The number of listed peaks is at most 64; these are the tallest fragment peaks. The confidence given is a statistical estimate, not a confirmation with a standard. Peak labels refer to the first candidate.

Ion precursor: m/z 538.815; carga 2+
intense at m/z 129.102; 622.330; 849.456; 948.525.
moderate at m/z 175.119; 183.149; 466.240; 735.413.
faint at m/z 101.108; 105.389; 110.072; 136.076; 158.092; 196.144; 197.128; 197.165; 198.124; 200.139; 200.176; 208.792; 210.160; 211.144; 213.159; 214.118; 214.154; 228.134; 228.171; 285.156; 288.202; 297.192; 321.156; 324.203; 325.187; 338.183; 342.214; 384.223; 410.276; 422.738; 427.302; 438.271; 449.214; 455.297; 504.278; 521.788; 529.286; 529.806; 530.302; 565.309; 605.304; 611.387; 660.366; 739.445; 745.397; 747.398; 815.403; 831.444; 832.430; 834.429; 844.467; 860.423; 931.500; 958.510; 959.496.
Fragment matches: a1+ 101.108; immonium Y 136.076; y1-NH3+ 158.092; y1+ 175.119; int NL-CO 200.139; a2+ 200.176; b2-H2O+ 210.160; b2-NH3+ 211.144; int VN 214.118; int NL 228.134; b2+ 228.171; int NLG 285.156; b6-H2O++ 297.192; y2-NH3+ 321.156; b3-H2O+ 324.203; b3-NH3+ 325.187; y2+ 338.183; b3+ 342.214; int VNLG 384.223; a4+ 427.302; b4-NH3+ 438.271; y4-NH3+ 449.214; b4+ 455.297; y4+ 466.240; prec-H2O++ 529.806; prec-NH3++ 530.302; y5+ 565.309; y6-NH3+ 605.304; b6+ 611.387; y6+ 622.330; y7+ 735.413; b8+ 739.445; y8-NH3+ 832.430; y8+ 849.456; y9-NH3+ 931.500; y9+ 948.525
Interpretation: KVNLGVGAYR (0.99)
Chemical formula: C48H81N15O13
Explained intensity: 72%
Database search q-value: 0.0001
From protein: Aspartate aminotransferase, cytoplasmic (GOT1, P17174)
Protein positions: 33-42
Order not shown by the fragments: G7-A8

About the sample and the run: The sample analysed here came from Homo sapiens. Cleavage enzyme: trypsin. The peptide ions were fragmented by HCD; the mass spectrometer was Q Exactive.